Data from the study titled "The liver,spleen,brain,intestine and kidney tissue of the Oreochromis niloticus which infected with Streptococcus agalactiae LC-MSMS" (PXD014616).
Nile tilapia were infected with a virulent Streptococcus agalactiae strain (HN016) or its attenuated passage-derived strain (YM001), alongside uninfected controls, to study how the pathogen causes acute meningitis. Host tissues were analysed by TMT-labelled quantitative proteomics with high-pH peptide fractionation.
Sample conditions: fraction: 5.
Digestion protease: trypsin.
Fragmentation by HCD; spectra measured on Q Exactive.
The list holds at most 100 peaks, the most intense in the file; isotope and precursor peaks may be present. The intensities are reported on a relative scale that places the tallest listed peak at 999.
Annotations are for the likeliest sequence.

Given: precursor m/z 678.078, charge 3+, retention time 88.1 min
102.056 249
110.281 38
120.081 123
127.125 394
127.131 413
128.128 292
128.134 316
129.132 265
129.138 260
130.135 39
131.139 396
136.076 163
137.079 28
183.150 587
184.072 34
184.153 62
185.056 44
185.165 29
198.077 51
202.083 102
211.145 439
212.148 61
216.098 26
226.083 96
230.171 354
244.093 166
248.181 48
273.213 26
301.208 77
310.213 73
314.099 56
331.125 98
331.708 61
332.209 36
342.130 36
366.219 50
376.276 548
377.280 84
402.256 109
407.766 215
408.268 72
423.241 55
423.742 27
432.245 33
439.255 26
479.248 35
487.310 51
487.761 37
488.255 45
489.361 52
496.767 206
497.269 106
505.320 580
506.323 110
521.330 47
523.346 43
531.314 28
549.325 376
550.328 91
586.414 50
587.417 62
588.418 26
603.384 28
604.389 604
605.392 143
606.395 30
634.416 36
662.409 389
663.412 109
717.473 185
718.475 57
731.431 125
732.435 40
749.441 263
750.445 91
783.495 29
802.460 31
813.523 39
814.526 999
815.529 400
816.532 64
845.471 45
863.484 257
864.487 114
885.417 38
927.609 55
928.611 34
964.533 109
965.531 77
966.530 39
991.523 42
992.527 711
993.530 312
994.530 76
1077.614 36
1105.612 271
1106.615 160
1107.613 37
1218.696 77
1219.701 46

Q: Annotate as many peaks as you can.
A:
376.276,y1 +K[TMT6plex]
505.320,y2 +E
604.389,y3 +V
717.473,y4 +L
814.526,y5 +P
407.766,y5(2+)
927.609,y6 +L
301.208,b1 +[TMT6plex]-A
402.256,b2 +T
549.325,b3 +F
662.409,b4 +L
749.441,b5 +S
863.484,b6 +N
992.527,b7 +E
1105.612,b8 +L
1218.696,b9 +L
487.310,y2-H2O
531.314,b3-H2O
731.431,b5-H2O
845.471,b6-H2O
273.213,a1
521.330,a3
634.416,a4
964.533,a7
1077.614,a8
183.150,int(LP-CO)
184.072,int(SN-H2O)
202.083,int(SN)
211.145,int(LP)
216.098,int(NE-CO)
226.083,int(NE-H2O)
244.093,int(NE)
310.213,int(PLV)
331.125,int(SNE)
439.255,int(PLVE)
102.056,imm(E)
120.081,imm(F)
230.171,whole tag
127.125,reporter ion
127.131,reporter ion
128.128,reporter ion
128.134,reporter ion
129.132,reporter ion
129.138,reporter ion
130.135,reporter ion
131.139,reporter ion
184.153,int(LP-CO) M+1
212.148,int(LP) M+1
377.280,y1 M+1
408.268,y5(2+) M+1
506.323,y2 M+1
550.328,b3 M+1
605.392,y3 M+1
606.395,y3 M+2
663.412,b4 M+1
718.475,y4 M+1
732.435,b5-H2O M+1
750.445,b5 M+1
815.529,y5 M+1
816.532,y5 M+2
864.487,b6 M+1
928.611,y6 M+1
965.531,a7 M+1
966.530,a7 M+2
993.530,b7 M+1
994.530,b7 M+2
1106.615,b8 M+1
1107.613,b8 M+2
1219.701,b9 M+1

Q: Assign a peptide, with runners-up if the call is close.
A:
1. [TMT6plex]-ATFLSNELLPLVEK[TMT6plex] (99%)

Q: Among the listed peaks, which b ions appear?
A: b1, b2, b3, b4, b5, b6, b7, b8 and b9.